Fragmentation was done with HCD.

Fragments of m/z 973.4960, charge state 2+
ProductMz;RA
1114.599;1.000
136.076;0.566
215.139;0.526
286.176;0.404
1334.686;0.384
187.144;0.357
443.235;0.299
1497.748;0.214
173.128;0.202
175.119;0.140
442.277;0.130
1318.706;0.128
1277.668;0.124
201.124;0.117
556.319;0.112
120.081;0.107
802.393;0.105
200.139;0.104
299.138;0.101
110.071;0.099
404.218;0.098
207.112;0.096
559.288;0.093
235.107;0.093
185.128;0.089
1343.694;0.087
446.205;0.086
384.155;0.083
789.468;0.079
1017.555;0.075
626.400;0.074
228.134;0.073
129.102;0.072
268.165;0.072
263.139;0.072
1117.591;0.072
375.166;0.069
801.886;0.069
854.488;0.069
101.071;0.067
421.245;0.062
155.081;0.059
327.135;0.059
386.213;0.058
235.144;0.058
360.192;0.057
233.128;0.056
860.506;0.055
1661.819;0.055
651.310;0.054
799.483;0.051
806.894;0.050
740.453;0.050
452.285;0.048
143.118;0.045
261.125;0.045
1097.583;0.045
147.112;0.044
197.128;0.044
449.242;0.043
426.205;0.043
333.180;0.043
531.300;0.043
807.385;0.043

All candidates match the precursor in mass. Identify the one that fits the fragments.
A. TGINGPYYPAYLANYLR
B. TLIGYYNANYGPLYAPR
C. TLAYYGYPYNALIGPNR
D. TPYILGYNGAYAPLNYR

C

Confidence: 99%
Assignments:
ion	m/z
y1	175.119
y3	386.213
y4	443.235
y5	556.319
y7	740.453
y8	854.488
y9	1017.555
y10	1114.599
y11	1277.668
y12	1334.686
y13	1497.748
b2	215.139
b3	286.176
b4	449.242
y4-NH3	426.205
y10-NH3	1097.583
b2-H2O	197.128
b3-H2O	268.165
b6-H2O	651.310
a2	187.144
a4	421.245
int(GP)	155.081
int(LA)	185.128
int(AY-CO)	207.112
int(YP-CO)	233.128
int(AY)	235.107
int(YP)	261.125
int(YY-CO)	299.138
int(YY)	327.135
int(PYN)	375.166
int(YYG)	384.155
int(PYNA)	446.205
int(PYNAL)	559.288
Imm-Y	136.076